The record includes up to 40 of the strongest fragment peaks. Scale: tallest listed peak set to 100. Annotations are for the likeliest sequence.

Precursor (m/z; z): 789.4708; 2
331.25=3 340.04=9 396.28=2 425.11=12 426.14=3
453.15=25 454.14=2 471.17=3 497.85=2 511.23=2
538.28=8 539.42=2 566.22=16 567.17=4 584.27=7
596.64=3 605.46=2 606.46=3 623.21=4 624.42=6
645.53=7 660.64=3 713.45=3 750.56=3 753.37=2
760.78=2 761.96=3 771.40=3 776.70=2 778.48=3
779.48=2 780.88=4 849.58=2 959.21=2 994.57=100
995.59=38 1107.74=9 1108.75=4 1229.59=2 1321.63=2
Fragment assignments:
331.25  y(3)
340.04  b(3)-H2O
453.15  b(4)-H2O
471.17  b(4)
497.85  y(10) 2+
566.22  b(5)-H2O
567.17  b(5)-H2O isotope
584.27  b(5)
713.45  y(7)
994.57  y(10)
995.59  y(10) isotope
1107.74  y(11)
1108.75  y(11) isotope
Peptide matches:
1. EPMLIPLALGLVSPK: fairly confident
Mods: none; Formula: C74H128N16O19S; Error: +0.5 ppm; Share of listed intensity explained: 71%; Order not shown by the fragments: E1-L4, P6-A8, L9-V12, S13-K15

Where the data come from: Source organism: Ceratopteris richardii. Sample details: run type: fraction series; material: frond extract; extract: native extract, size exclusion chromatography. Protein cleavage by trypsin. MS instrument: Orbitrap Fusion. The fragment scans are low resolution (about ±0.5 m/z).